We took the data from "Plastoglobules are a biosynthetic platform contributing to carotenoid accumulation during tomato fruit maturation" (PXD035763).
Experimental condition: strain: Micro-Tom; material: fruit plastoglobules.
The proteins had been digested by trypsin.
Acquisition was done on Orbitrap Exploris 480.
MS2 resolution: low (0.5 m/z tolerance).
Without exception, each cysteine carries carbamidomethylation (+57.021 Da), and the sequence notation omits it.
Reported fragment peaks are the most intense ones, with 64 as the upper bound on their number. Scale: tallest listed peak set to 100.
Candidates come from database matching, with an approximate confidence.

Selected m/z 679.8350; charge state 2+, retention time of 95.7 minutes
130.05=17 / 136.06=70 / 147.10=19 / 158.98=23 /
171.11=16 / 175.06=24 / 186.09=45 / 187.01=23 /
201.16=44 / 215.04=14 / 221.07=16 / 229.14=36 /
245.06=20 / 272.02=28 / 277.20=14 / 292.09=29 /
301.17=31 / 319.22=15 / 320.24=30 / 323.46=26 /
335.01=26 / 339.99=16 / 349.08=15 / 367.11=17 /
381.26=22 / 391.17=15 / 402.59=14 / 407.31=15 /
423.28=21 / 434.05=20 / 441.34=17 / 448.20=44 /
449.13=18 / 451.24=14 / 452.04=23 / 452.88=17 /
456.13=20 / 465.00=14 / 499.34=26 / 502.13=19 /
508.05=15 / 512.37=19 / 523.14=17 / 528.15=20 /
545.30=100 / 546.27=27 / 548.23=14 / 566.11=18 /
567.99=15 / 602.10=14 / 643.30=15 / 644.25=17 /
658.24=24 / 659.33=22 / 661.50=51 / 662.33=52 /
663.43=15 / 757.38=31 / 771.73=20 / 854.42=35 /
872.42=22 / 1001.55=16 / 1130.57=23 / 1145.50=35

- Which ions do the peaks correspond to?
  y1 (175.06); y2 (335.01); y3 (448.20); y4 (545.30); y5 (658.24); y6 (757.38); y7 (872.42); y8 (1001.55); y9 (1130.57); b2 (229.14); b5 (602.10); y4-NH3 (528.15); b3-H2O (339.99); a2 (201.16); y3 13C (449.13); y4 13C (546.27)

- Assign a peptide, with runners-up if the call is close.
  DIEEDVIPLCR
Match confidence: very high

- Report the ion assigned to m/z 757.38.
  Assignment for m/z 757.38: y6, i.e. the last 6 residues (VIPLCR), charge 1+.